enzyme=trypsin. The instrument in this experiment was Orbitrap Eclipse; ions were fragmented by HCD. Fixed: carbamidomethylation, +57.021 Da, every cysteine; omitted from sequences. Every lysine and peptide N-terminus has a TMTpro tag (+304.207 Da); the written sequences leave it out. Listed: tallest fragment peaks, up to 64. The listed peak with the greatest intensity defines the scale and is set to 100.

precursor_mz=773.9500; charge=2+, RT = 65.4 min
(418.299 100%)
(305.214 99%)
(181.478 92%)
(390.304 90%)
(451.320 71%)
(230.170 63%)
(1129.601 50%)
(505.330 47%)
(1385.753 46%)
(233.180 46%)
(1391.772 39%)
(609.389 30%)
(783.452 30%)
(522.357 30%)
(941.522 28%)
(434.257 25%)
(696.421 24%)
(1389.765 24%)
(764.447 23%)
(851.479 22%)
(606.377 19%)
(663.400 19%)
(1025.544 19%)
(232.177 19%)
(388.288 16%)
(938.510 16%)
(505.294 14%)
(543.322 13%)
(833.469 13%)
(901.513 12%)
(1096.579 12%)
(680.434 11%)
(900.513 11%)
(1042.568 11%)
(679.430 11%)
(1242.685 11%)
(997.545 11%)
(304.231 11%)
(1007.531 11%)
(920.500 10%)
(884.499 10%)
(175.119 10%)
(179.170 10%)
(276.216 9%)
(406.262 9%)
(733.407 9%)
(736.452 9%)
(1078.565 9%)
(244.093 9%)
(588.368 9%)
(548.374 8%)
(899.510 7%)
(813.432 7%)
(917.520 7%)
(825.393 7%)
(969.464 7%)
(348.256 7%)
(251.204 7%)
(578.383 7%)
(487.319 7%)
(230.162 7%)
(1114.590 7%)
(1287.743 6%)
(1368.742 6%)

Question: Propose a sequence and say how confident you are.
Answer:
#1 ISTGTSSSAK | 99%

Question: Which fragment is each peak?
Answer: 451.320 y1+, 522.357 y2+, 609.389 y3+, 696.421 y4+, 783.452 y5+, 884.499 y6+, 941.522 y7+, 1042.568 y8+, 1129.601 y9+, 418.299 b1+, 505.330 b2+, 606.377 b3+, 663.400 b4+, 764.447 b5+, 851.479 b6+, 938.510 b7+, 1025.544 b8+, 1096.579 b9+, 487.319 b2-H2O+, 588.368 b3-H2O+, 833.469 b6-H2O+, 920.500 b7-H2O+, 1007.531 b8-H2O+, 1078.565 b9-H2O+, 390.304 a1+, 578.383 a3+, 736.452 a5+, 997.545 a8+, 305.214 tag ion

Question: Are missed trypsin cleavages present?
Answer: Missed sites: 0.